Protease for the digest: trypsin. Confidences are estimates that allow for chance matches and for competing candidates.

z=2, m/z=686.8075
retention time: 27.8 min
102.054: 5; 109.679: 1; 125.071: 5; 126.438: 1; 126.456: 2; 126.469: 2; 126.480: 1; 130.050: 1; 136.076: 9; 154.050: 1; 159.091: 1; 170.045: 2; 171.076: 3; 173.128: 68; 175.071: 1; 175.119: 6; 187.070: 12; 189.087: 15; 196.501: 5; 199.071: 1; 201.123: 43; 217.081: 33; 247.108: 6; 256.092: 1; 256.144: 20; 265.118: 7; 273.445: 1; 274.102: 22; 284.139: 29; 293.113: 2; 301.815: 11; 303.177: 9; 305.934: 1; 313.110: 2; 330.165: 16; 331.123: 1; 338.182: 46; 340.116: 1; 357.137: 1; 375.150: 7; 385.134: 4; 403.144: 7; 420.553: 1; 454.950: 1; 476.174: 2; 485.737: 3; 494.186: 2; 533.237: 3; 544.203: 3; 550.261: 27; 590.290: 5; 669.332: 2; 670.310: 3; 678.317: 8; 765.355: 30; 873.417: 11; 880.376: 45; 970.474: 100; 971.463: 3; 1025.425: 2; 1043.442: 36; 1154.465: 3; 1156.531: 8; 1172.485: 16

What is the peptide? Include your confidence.
- SEGEPWPSAEQR | 99%

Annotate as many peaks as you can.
[(175.12, "y1"), (303.18, "y2"), (590.29, "y5"), (873.42, "y7"), (970.47, "y8"), (485.74, "y8^2"), (550.26, "y9^2"), (1156.53, "y10"), (217.08, "b2"), (274.10, "b3"), (403.14, "b4"), (669.33, "y6-18"), (670.31, "y6-17"), (199.07, "b2-18"), (256.09, "b3-18"), (385.13, "b4-18"), (189.09, "a2"), (375.15, "a4"), (102.05, "imm(E)"), (159.09, "imm(W)")]

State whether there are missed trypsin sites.
No, none.